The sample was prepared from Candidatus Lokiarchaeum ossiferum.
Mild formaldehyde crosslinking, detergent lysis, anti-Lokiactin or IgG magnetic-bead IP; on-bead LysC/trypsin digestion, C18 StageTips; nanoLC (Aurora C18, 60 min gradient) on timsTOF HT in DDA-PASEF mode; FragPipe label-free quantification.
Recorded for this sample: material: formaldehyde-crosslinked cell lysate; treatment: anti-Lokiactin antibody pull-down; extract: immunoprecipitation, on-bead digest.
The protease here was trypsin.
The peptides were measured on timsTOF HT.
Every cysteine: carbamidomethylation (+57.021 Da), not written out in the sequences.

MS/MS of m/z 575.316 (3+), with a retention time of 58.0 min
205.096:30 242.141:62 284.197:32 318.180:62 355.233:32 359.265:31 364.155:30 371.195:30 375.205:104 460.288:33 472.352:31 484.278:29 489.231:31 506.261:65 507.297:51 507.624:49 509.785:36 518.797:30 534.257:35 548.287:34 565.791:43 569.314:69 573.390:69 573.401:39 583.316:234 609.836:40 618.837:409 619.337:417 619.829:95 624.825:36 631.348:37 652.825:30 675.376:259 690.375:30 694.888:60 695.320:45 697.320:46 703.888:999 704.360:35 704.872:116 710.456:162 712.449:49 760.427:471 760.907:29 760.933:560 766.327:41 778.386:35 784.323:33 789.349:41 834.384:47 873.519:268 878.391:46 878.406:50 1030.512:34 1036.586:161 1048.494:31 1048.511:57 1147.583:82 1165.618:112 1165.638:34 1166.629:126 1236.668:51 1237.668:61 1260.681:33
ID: GFLGLAEYYHTIVLK [confident]
Formula: C84H126N18O21
Calculated monoisotopic mass: 1722.9345 Da
Share of listed intensity explained: 75%
Protein: Uncharacterized protein (NEF87_000420, A0ABY6HL61)
Protein positions: 55-69
Protein's organism: Candidatus Lokiarchaeum
Order not fixed by the main ion series: G1-F2, V13-K15
Fragment matches: {"703.888": "y12(2+)", "760.933": "y13(2+)+i", "760.427": "y13(2+)", "619.337": "y10(2+)+i", "618.837": "y10(2+)", "873.519": "y7", "675.376": "y11(2+)", "583.316": "y9(2+)", "710.456": "y6", "1036.586": "y8", "1166.629": "y9+i", "1165.618": "y9", "375.205": "b4", "569.314": "precursor-H2O(3+)", "318.180": "b3", "1237.668": "y10+i", "694.888": "y12-H2O(2+)", "1236.668": "y10", "609.836": "y10-H2O(2+)", "573.401": "y5", "509.785": "y8-H2O(2+)", "284.197": "internal LGL", "355.233": "internal LGLA", "359.265": "y3", "472.352": "y4", "205.096": "b2", "371.195": "internal GLAE", "518.797": "y8(2+)"}